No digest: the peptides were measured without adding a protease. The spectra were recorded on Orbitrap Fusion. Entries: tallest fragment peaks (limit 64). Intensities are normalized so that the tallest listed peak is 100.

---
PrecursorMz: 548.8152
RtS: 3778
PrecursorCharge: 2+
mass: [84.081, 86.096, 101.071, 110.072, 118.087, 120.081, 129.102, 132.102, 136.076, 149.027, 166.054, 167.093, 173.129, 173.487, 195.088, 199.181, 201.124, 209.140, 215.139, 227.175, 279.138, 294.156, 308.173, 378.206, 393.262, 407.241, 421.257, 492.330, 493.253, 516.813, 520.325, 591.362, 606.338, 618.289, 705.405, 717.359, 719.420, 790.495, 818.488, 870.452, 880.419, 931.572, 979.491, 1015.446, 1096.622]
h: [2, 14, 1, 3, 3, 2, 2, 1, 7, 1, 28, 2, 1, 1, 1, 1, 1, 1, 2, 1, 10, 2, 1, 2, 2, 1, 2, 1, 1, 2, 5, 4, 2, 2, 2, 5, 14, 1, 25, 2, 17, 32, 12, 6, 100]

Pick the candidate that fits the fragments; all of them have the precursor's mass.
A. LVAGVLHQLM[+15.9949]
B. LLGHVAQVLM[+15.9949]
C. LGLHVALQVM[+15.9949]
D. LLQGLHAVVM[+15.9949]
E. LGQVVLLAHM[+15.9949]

Candidate B: LLGHVAQVLM[+15.9949].

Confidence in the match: confident, 99%
Ion assignments:
| m/z | ion |
|---|---|
| 86.10 | imm(L/I) |
| 101.07 | imm(Q) |
| 110.07 | imm(H) |
| 166.05 | y1 |
| 167.09 | internal GH-CO |
| 195.09 | internal GH |
| 199.18 | a2 |
| 215.14 | y2-CH4SO |
| 227.18 | b2 |
| 279.14 | y2 |
| 294.16 | internal GHV |
| 308.17 | internal LGH |
| 378.21 | y3 |
| 393.26 | a4 |
| 407.24 | internal LGHV |
| 421.26 | b4 |
| 492.33 | a5 |
| 516.81 | precursor-CH4SO^2 |
| 520.33 | b5 |
| 591.36 | b6 |
| 719.42 | b7 |
| 790.50 | a8 |
| 818.49 | b8 |
| 870.45 | y8 |
| 931.57 | b9 |
| 1096.62 | precursor |